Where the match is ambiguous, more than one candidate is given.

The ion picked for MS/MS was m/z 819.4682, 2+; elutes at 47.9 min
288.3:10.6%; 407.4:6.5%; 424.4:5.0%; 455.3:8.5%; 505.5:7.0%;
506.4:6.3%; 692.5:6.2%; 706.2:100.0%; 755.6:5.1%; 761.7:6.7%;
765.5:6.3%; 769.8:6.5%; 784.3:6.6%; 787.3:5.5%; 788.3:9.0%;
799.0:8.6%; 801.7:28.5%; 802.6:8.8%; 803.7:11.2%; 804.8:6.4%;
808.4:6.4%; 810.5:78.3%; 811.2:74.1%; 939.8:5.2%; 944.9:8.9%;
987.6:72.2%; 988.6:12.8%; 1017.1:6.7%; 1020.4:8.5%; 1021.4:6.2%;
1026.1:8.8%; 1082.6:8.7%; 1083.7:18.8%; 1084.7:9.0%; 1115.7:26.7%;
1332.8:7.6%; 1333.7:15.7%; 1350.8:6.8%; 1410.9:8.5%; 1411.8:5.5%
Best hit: QVPVVKPSLGTEDLR, 99%
Modifications: none; Formula: C72H124N20O23; Monoisotopic mass: 1636.9148 Da; Mass error: +4.3 ppm; Explained intensity: 57%; Backbone bonds with an ion: 7 of 14; Taxon: Mus musculus; Neutral mass: 1636.922 Da; Order not shown by the fragments: P3-V4, P7-S8, L9-D13, L14-R15
Assigned peaks:
288.3: y2 +LR
803.7: y7
987.6: y9 +PS
1115.7: y10 +K
1410.9: y13 +PVV
706.2: y13++
755.6: y14++ +V
424.4: b4
1350.8: b13
407.4: b4-NH3
505.5: b5-H2O
1332.8: b13-H2O
1333.7: b13-NH3
810.5: p-H2O++
804.8: y7 13C
1411.8: y13 13C

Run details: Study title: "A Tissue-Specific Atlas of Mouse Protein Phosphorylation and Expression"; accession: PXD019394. The sample is from Mus musculus. The sample: run type: fraction series; material: brain; extract: whole proteome, in-gel tryptic digest; fraction: 1. The peptides result from digestion with trypsin. These are CID spectra acquired on LTQ Orbitrap. Fragment masses are of low resolution, good to about 0.5 m/z.